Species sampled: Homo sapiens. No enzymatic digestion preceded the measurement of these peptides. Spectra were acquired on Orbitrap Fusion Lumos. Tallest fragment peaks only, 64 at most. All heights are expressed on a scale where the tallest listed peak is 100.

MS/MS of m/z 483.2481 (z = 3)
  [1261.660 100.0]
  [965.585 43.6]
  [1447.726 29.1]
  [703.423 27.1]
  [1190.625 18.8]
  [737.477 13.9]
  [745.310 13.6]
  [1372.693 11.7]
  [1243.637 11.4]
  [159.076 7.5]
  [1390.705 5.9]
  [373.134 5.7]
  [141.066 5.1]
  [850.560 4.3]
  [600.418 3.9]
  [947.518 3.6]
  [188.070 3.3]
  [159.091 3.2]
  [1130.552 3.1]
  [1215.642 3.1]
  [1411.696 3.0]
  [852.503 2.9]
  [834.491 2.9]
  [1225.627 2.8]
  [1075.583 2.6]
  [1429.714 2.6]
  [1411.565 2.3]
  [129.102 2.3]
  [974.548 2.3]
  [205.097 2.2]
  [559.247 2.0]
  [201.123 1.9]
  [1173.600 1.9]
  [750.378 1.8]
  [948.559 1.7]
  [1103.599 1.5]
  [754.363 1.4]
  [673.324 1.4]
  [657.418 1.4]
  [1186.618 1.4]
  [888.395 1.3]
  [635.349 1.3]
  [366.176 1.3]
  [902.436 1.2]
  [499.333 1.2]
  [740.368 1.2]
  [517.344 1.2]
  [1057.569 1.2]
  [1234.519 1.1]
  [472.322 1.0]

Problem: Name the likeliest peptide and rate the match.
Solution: GEASERDTRKLW
Certainty: very strong, 99%

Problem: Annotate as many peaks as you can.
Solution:
159.076 → a2
159.091 → immonium W
205.097 → y1
499.333 → int. TRKL
703.423 → y5
745.310 → b7
974.548 → y7
1103.599 → y8
1130.552 → b10
1173.600 → y9-NH3
1190.625 → y9
1215.642 → a11
1225.627 → b11-H2O
1243.637 → b11
1261.660 → y10
1372.693 → y11-H2O
1390.705 → y11
1447.726 → parent